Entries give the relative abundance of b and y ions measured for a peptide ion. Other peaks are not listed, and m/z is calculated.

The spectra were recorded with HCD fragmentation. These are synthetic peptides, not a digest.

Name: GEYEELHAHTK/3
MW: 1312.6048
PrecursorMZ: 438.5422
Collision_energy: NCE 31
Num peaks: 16
147.113 30 y1
187.071 100 b2
228.632 1 y4 2+
248.160 56 y2
297.161 31 y5 2+
350.135 1 b3
353.703 25 y6 2+
385.219 52 y3
418.225 31 y7 2+
456.257 74 y4
482.746 62 y8 2+
564.278 100 y9 2+
593.315 81 y5
706.399 44 y6
835.442 61 y7
964.485 28 y8

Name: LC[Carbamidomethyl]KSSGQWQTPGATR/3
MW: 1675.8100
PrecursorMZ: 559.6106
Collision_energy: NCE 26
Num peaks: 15
251.143 30 y5 2+
274.122 5 b2
301.666 3 y6 2+
474.224 11 b8 2+
501.278 100 y5
538.253 19 b9 2+
588.777 21 b10 2+
602.326 45 y6
702.355 6 y13 2+
730.384 16 y7
761.361 23 b7
782.370 12 y14 2+
916.464 54 y8
947.440 11 b8
1176.547 5 b10

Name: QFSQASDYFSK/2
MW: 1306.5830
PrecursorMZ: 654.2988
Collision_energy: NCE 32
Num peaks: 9
147.113 92 y1
234.145 80 y2
363.166 19 b3
381.213 69 y3
409.190 24 y7 2+
544.277 27 y4
746.336 100 y6
817.373 89 y7
1032.463 77 y9

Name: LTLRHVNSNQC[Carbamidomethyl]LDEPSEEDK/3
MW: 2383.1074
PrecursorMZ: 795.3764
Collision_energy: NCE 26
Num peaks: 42
147.113 8 y1
215.139 2 b2
262.140 20 y2
311.195 1 b5 2+
352.659 2 y6 2+
360.729 6 b6 2+
391.182 11 y3
417.751 24 b7 2+
461.267 12 b8 2+
484.324 8 b4
518.288 30 b9 2+
520.225 6 y4
582.318 88 b10 2+
607.257 5 y5
611.251 11 y10 2+
621.383 13 b5
662.333 81 b11 2+
675.280 14 y11 2+
704.310 100 y6
718.875 48 b12 2+
720.452 29 b6
732.301 5 y12 2+
776.388 58 b13 2+
833.352 45 y7
834.494 16 b7
840.910 79 b14 2+
889.436 2 b15 2+
921.526 8 b8
932.952 3 b16 2+
948.379 90 y8
950.903 7 y16 2+
997.473 9 b17 2+
1028.953 2 y17 2+
1035.569 21 b9
1061.463 51 y9
1061.995 15 b18 2+
1085.495 10 y18 2+
1119.508 7 b19 2+
1163.628 10 b10
1221.494 42 y10
1349.553 6 y11
1550.628 2 y13

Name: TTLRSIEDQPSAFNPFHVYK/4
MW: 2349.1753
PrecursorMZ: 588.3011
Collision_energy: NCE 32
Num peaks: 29
147.113 22 y1
203.103 35 b2
280.164 3 b5 2+
310.176 36 y2
395.716 19 y6 2+
401.227 9 b7 2+
409.245 16 y3
436.224 50 y11 3+
452.737 9 y7 2+
458.740 14 b8 2+
472.288 8 b4
522.770 8 b9 2+
526.272 10 y8 2+
546.303 27 y4
559.320 13 b5
561.790 10 y9 2+
605.306 25 y10 2+
653.833 100 y11 2+
672.404 38 b6
693.372 10 y5
790.425 88 y6
801.446 51 b7
904.468 35 y7
916.473 90 b8
1044.532 49 b9
1051.536 25 y8
1122.573 13 y9
1209.605 14 y10
1306.658 3 y11

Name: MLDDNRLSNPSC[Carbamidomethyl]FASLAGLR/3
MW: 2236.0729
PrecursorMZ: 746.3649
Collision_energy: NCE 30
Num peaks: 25
175.119 10 y1
245.132 10 b2
345.224 7 y3
416.262 12 y4
529.346 10 y5
530.248 4 b9 2+
578.774 3 b10 2+
589.803 23 y11 2+
616.378 29 y6
687.415 37 y7
745.330 4 b6
746.882 100 y14 2+
834.483 36 y8
858.414 6 b7
881.954 3 y16 2+
939.468 8 y17 2+
945.446 11 b8
994.514 34 y9
996.981 46 y18 2+
1053.523 10 y19 2+
1059.489 40 b9
1081.546 12 y10
1178.599 10 y11
1243.574 6 b11
1403.604 3 b12

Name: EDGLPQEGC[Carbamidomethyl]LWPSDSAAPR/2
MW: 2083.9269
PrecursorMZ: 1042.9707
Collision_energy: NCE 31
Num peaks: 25
175.119 2 y1
245.077 3 b2
272.172 12 y2
302.098 18 b3
343.209 5 y3
414.246 2 y4
415.182 4 b4
501.278 20 y5
616.305 2 y6
640.294 2 b6
703.337 5 y7
769.336 1 b7
787.357 1 y14 2+
800.390 100 y8
826.358 2 b8
835.883 46 y15 2+
892.425 1 y16 2+
986.469 27 y9
1099.553 11 y10
1259.584 6 y11
1285.552 2 b11
1316.605 21 y12
1445.648 15 y13
1573.706 3 y14
1670.759 18 y15

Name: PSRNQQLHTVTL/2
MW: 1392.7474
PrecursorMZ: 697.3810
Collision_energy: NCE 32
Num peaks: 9
233.150 13 y2
481.252 66 b8 2+
531.776 100 b9 2+
570.325 10 y5
581.310 37 b10 2+
631.834 25 b11 2+
711.353 19 b6
824.437 64 b7
961.496 22 b8

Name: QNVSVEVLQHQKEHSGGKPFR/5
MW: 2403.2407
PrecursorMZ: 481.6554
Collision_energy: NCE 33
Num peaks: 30
175.119 37 y1
210.124 26 y3 2+
243.109 14 b2
322.187 6 y2
342.177 14 b3
374.709 21 y7 2+
419.240 55 y3
429.209 18 b4
443.238 29 y8 2+
469.913 43 y12 3+
507.267 45 b13 3+
507.759 9 y9 2+
512.599 19 y13 3+
550.294 81 y14 3+
571.807 11 y10 2+
583.317 66 y15 3+
604.357 17 y5
626.331 100 y16 3+
635.836 19 y11 2+
657.320 13 b6
659.354 14 y17 3+
661.378 27 y6
688.364 20 y18 3+
704.366 69 y12 2+
748.410 39 y7
760.397 20 b13 2+
768.395 9 y13 2+
824.937 16 y14 2+
874.471 8 y15 2+
885.469 10 y8

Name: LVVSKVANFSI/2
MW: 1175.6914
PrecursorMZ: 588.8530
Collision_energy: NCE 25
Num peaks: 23
132.102 12 y1
213.160 100 b2
219.134 37 y2
312.228 11 b3
366.202 6 y3
399.260 3 b4
406.255 1 b8 2+
479.790 6 b9 2+
482.777 6 y9 2+
523.306 6 b10 2+
527.355 2 b5
532.311 1 y10 2+
551.282 2 y5
626.424 4 b6
650.351 2 y6
697.461 7 b7
778.446 4 y7
811.504 7 b8
865.478 19 y8
958.572 9 b9
964.546 61 y9
1045.604 4 b10
1063.615 3 y10

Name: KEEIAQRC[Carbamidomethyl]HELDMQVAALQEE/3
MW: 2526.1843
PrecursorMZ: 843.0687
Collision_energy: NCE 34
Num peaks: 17
148.060 35 y1
258.145 5 b2
277.103 10 y2
500.271 3 b4
576.783 6 b9 2+
641.304 17 b10 2+
697.846 19 b11 2+
755.359 55 b12 2+
756.854 6 y13 2+
820.880 42 b13 2+
855.468 4 b7
884.909 100 b14 2+
934.443 33 b15 2+
969.962 25 b16 2+
1005.480 23 b17 2+
1062.022 5 b18 2+
1152.558 4 b9

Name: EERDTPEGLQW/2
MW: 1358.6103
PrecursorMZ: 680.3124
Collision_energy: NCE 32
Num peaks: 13
205.097 39 y1
333.156 17 y2
415.194 5 b3
429.185 3 b7 2+
457.696 17 b8 2+
514.238 9 b9 2+
530.221 12 b4
631.268 24 b5
728.321 2 b6
729.357 5 y6
914.385 100 b8
1027.469 67 b9
1155.528 41 b10